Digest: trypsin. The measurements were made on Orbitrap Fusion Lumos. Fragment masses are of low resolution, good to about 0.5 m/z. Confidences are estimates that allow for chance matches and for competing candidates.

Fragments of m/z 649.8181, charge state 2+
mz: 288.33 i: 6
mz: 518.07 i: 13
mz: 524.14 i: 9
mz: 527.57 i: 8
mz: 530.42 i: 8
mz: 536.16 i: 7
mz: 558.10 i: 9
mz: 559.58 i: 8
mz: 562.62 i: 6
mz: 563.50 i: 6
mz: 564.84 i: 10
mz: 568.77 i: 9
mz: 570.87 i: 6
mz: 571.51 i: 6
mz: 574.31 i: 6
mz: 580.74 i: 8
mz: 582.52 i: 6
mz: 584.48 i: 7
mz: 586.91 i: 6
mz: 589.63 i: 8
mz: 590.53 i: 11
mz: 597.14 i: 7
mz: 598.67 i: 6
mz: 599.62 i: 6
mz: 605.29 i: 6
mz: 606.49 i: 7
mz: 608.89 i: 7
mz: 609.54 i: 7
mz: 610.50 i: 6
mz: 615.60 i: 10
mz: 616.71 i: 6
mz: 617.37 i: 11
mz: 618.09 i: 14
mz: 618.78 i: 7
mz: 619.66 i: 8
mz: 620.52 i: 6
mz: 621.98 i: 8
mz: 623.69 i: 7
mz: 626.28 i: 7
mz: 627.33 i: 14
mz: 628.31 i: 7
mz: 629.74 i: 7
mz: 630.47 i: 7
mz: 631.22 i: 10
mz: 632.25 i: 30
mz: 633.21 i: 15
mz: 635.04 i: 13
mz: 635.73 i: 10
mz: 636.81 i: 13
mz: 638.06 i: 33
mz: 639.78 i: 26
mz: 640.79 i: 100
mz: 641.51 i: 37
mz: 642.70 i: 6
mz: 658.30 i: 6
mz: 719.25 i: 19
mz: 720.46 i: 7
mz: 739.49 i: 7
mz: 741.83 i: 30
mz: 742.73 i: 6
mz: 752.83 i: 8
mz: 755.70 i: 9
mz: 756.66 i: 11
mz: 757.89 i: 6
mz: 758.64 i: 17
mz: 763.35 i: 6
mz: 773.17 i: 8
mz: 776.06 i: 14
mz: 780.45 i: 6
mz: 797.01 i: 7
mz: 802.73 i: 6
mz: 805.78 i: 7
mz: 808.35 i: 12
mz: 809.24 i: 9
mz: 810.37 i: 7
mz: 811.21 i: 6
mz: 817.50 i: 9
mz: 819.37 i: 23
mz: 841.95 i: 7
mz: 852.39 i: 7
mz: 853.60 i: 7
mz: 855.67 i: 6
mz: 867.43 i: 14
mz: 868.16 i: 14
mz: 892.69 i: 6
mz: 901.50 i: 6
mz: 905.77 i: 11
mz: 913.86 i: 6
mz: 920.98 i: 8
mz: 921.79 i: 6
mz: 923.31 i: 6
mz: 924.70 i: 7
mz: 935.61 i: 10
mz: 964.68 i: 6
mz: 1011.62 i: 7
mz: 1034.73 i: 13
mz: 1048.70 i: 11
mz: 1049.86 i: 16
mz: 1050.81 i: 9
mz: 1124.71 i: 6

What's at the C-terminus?
R, that is, arginine.

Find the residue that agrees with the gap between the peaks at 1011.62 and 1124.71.
Peak-to-peak difference 113.09; matches leucine or isoleucine (L/I), residue mass 113.08.

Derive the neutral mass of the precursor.
1297.622 Da, from (m/z − 1.00728) × 2.

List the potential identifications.
1. YTEM(ox)LDEIIR, 0.99

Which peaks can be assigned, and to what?
288.33 y(2), 518.07 y(8)++, 530.42 y(4), 568.77 y(9)++, 640.79 parent-H2O++, 758.64 y(6), 905.77 y(7), 1011.62 b(8), 1034.73 y(8), 1124.71 b(9)

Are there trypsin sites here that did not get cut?
No.